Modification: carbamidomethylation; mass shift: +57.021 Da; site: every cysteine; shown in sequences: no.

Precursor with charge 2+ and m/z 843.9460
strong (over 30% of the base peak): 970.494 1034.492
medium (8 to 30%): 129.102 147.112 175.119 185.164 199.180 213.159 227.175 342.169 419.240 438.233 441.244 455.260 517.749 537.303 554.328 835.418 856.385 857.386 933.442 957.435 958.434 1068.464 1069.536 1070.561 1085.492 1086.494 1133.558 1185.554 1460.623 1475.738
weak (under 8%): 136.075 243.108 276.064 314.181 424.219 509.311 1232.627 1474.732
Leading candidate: IVAGNVVPLM(+15.99)TSEGQR [90%]
Molecular formula: C71H123N21O24S; Monoisotopic mass: 1685.8771 Da; Precursor mass error: +0.2 ppm; Bonds covered: 5 of 15; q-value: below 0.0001; Observed mass: 1685.877 Da
Identified fragments: y9 = 1034.492 | y9-CH4SO = 970.494 | y10 = 1133.558 | b6 = 554.328 | a2 = 185.164 | b6-NH3 = 537.303 | b2 = 213.159 | b5 = 455.260 | b5-NH3 = 438.233 | y9++ = 517.749 | y1 = 175.119 | y14 13C = 1475.738 | y11 = 1232.627 | int AGN = 243.108 | y14 = 1474.732

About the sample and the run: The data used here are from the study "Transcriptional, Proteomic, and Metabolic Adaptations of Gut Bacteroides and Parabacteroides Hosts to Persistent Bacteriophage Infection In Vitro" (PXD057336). Digested with trypsin. Spectra were recorded on Orbitrap Exploris 480 using HCD fragmentation.